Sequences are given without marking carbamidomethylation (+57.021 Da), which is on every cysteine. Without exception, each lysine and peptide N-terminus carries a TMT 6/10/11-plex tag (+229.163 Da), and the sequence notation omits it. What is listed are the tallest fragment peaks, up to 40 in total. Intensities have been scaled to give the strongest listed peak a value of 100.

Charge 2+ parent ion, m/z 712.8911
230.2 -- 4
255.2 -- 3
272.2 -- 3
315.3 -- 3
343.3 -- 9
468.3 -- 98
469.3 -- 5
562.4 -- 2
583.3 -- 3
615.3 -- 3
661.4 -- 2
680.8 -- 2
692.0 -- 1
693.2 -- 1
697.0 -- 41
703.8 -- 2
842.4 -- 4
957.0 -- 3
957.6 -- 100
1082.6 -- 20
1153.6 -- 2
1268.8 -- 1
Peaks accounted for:
272.2	y2
468.3	y4
583.3	y5
1082.6	y9
343.3	b1
842.4	b5
957.6	b6
1153.6	b8
255.2	y2-NH3
315.3	a1
469.3	y4 M+1
Leading candidate: LPWSEDPVPR
Match confidence: 0.90
PTMs: only the fixed ones; Calculated mass: 1423.7663 Da; Mass error: +1.0 ppm; Intensity explained: 80%; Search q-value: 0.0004; From protein: Methylenetetrahydrofolate reductase 1 (PAPYR_5097, A0ABQ8UQQ9); Position in protein: 380-389; Organism: Paratrimastix pyriformis; Order not shown by the fragments: P2-E5, P7-V8, P9-R10

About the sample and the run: Sample species: Paratrimastix pyriformis. Sample conditions: material: cells; tmt channels: differential centrifugation subcellular fractions (LOPIT). The digest was prepared with trypsin. Which instrument and fragmentation? Orbitrap Fusion and CID. Fragments were measured at unit resolution, so match them within 0.5 m/z.